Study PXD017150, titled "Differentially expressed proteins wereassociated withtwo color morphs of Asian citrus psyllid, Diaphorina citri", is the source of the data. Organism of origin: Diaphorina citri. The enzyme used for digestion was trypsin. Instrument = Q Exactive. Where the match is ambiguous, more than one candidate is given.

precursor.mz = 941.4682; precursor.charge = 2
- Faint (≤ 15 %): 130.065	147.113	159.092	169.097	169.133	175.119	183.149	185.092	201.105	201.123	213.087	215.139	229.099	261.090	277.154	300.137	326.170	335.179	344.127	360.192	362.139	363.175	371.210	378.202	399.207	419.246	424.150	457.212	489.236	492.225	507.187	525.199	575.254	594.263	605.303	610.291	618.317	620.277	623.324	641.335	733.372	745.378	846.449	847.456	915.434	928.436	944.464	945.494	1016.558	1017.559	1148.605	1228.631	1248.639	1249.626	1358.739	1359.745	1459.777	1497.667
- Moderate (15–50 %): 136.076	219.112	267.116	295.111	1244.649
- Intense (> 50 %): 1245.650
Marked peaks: [(136.08, "Y immonium"), (175.12, "y1"), (267.12, "a2"), (295.11, "b2"), (300.14, "PMA internal"), (344.13, "MET-H2O internal"), (362.14, "MET internal"), (399.21, "PMAV internal"), (419.25, "y3"), (424.15, "b3"), (507.19, "b4-H2O"), (525.20, "b4"), (605.30, "y5"), (620.28, "b5-H2O"), (733.37, "y6"), (846.45, "y7"), (1016.56, "y9"), (1017.56, "y9 M+1"), (1244.65, "y11")]
Peptide: YMETLPMAVLQADIMR
Confidence in the match: almost certain
Calculated mass: 1880.9198 Da; Precursor error: +1.1 ppm; Measured neutral mass: 1880.922 Da